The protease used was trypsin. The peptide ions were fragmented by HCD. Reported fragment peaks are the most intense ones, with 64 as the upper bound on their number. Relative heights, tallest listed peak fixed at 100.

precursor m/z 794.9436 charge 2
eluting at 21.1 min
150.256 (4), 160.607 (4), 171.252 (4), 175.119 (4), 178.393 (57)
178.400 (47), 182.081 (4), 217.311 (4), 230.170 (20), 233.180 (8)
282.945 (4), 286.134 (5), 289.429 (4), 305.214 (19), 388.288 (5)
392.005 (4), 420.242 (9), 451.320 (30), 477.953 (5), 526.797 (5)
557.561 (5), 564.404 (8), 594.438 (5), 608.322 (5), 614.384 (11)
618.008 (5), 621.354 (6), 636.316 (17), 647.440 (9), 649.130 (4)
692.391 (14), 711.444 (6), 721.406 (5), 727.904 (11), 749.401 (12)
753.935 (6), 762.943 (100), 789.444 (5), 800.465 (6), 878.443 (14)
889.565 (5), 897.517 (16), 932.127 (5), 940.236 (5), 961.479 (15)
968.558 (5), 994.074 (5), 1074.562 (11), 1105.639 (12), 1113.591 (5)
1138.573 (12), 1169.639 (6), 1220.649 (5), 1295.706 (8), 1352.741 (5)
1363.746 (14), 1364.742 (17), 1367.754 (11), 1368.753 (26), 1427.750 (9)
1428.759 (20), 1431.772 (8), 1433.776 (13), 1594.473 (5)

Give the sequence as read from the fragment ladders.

Given a precursor m/z of 794.9436 and a charge of 2+, the neutral mass equals 1587.873 Da.

Series: y; read from: C-terminus; start: water plus a proton (19.018):
y1 451.320: +432.302 = K(+304.21)
y2 564.404: +113.084 = L/I
y3 711.444: +147.040 = M(+15.99)
y ion 1169.639: +458.195 = a stretch that the mass alone does not identify
Interval from the last y ion to the full peptide (MH+): 419.24 = D with the terminal +304.21

Stepping through the b ions from the N-terminus, beginning from a proton (1.007):
b1 420.242: +419.235 = D with the terminal +304.21
b3 636.316: +216.074 = maybe C + L/I, or D + T, or E + S; order not shown
b4 749.401: +113.085 = L/I
b5 878.443: +129.042 = E
b7 1138.573: +260.130 = maybe L/I + M(+15.99), or P + Y; order not shown
Taking water and the last b ion from MH+ leaves 432.30 = K(+304.21)

Putting the steps together: (tmtpro)-D{216.074}LEM(ox)LK(tmtpro). This is not a full sequence. Leu and Ile weigh the same, so both are written L.

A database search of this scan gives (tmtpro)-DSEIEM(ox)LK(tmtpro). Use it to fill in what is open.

216.074: SE, 216.075 by calculation
Total: 1587.868 Da calculated, 1587.873 Da from the precursor.

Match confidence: near certain, 99%
Assigned peaks:
451.32 → y1
564.40 → y2
711.44 → y3
1169.64 → y7
420.24 → b1
636.32 → b3
749.40 → b4
878.44 → b5
1138.57 → b7
647.44 → y3-64
889.57 → y5-64
1105.64 → y7-64
961.48 → b6-64
1074.56 → b7-64
608.32 → a3
721.41 → a4
762.94 → prec-64^2
305.21 → cleaved tag